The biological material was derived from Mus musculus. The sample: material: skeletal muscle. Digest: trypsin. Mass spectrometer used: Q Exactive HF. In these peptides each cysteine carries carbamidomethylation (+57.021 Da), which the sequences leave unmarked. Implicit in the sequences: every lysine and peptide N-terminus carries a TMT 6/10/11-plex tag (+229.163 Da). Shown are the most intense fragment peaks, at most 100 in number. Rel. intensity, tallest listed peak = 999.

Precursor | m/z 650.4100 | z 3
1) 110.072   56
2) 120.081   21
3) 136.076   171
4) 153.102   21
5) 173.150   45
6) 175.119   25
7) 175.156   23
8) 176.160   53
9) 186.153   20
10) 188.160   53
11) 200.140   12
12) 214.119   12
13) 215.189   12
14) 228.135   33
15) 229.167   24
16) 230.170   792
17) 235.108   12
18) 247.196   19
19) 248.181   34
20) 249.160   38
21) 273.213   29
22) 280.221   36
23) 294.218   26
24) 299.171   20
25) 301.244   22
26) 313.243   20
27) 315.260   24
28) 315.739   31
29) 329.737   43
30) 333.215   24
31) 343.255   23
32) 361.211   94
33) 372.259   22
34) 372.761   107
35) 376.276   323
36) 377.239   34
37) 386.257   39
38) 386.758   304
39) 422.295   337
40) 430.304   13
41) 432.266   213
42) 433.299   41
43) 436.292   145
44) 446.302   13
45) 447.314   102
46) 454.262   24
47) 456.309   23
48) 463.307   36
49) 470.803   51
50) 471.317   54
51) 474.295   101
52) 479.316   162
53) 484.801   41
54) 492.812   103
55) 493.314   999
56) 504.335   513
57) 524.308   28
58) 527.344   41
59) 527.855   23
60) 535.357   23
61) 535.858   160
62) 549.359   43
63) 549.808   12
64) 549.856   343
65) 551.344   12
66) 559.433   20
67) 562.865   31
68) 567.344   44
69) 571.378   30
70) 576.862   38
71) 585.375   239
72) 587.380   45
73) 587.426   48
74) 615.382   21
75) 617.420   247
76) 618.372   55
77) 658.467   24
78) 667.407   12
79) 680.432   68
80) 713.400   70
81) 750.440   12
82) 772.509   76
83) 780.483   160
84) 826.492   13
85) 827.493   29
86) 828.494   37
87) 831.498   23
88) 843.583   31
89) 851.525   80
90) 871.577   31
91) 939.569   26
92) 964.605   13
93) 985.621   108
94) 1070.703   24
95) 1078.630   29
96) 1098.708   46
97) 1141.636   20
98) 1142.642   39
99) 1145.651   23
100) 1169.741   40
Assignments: 376.28 = y_1 +K, 447.31 = y_2 +A, 504.34 = y_3 +G, 617.42 = y_4 +L, 780.48 = y_5 +Y, 851.53 = y_6 +A, 964.61 = y_7 +L, 587.43 = b_1 +K, 294.22 = b_1++, 658.47 = b_2 +A, 329.74 = b_2++, 772.51 = b_3 +N, 386.76 = b_3++, 871.58 = b_4 +V, 436.29 = b_4++, 985.62 = b_5 +N, 493.31 = b_5++, 1098.71 = b_6 +L, 549.86 = b_6++, 1169.74 = b_7 +A, 585.38 = b_7++, 474.30 = y_7-NH3++, 484.80 = b_5-NH3++, 576.86 = b_7-NH3++, 559.43 = a_1, 843.58 = a_4, 1070.70 = a_6, 200.14 = internal NL-CO, 214.12 = internal NV, 228.14 = internal NL, 235.11 = internal AY, 299.17 = internal NLA, 136.08 = imm Y, 230.17 = cleaved tag
Best candidate: KANVNLAYLGAK 99%
PTMs: only the fixed ones
Elemental formula: C81[13C]12H156N19[15N]3O22
Precursor error: +0.2 ppm
Explained intensity: 64%
Bonds covered: 11 of 11
Observed mass: 1948.208 Da